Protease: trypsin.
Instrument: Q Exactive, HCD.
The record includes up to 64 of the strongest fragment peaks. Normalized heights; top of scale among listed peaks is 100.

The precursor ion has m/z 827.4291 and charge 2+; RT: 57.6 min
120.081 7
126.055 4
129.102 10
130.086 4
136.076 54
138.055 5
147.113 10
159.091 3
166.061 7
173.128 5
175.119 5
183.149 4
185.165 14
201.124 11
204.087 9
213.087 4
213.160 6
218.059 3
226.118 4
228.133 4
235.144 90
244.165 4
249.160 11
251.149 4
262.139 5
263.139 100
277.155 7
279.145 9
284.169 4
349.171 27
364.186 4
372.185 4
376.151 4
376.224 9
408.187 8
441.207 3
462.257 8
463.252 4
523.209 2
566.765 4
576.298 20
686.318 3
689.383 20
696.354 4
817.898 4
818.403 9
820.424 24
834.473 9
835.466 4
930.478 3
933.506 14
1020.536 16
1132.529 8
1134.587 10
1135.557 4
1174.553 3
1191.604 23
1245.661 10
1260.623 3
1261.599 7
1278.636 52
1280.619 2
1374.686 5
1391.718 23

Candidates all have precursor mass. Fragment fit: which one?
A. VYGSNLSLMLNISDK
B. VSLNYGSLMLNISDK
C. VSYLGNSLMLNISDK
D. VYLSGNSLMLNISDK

The answer is D.

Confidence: 99%
Peak assignments:
129.102  y1-H2O
130.086  y1-NH3
136.076  Imm-Y
147.113  y1
173.128  int LS-CO
201.124  int LS
228.133  int LN
235.144  a2
249.160  int YL-CO
262.139  y2
263.139  b2
277.155  int YL
349.171  y3
364.186  int YLS
372.185  int LSGN
376.224  b3
462.257  y4
463.252  b4
576.298  y5
689.383  y6
820.424  y7
933.506  y8
1020.536  y9
1134.587  y10
1191.604  y11
1260.623  y12-H2O
1261.599  y12-NH3
1278.636  y12
1391.718  y13